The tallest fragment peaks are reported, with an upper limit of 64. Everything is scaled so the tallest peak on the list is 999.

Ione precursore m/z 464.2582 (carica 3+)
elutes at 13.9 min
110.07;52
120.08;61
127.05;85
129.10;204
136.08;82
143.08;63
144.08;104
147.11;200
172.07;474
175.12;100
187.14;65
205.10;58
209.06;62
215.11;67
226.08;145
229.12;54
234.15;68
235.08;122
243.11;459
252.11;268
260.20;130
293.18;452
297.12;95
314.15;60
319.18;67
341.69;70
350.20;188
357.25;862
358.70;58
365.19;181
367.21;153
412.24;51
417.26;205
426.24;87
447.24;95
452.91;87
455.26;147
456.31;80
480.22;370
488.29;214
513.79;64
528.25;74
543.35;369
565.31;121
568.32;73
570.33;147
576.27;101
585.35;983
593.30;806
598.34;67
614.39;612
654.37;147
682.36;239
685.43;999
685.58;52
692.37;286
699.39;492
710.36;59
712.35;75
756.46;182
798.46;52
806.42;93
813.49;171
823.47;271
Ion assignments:
175.12 → y1+
417.26 → y3+
488.29 → y4+
585.35 → y5+
293.18 → y5++
699.39 → y6+
350.20 → y6++
798.46 → y7+
513.79 → y9++
570.33 → y10++
426.24 → y11+++
252.11 → b2+
365.19 → b3+
480.22 → b4+
593.30 → b5+
692.37 → b6+
806.42 → b7+
568.32 → y5-NH3+
682.36 → y6-NH3+
341.69 → y6-NH3++
235.08 → b2-NH3+
576.27 → b5-NH3+
565.31 → a5+
110.07 → immonium H
Peptide candidates:
1) NHIDLVNPANKR (near certain)
Molecular formula: C59H99N21O18 | Calculated monoisotopic mass: 1389.7477 Da | Share of listed intensity explained: 44% | Order not shown by the fragments: N10-K11
Probable second peptide in the scan: NGAAASVPLK [z=2] - y1+ 147.11, b2+ 172.07, b3+ 243.11, y2+ 260.20, b4+ 314.15, y3+ 357.25, y4+ 456.31, y5+ 543.35, y6+ 614.39, y7+ 685.43, y8+ 756.46, y9+ 813.49

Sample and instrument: The study covers Cellulophaga lytica and Pseudosulfitobacter pseudonitzschiae. Sample conditions: material: cells from agar colonies; medium: RMAR agar (1.2% agar). Digestion was done with trypsin. Instrument and fragmentation method: Orbitrap Exploris 480, HCD.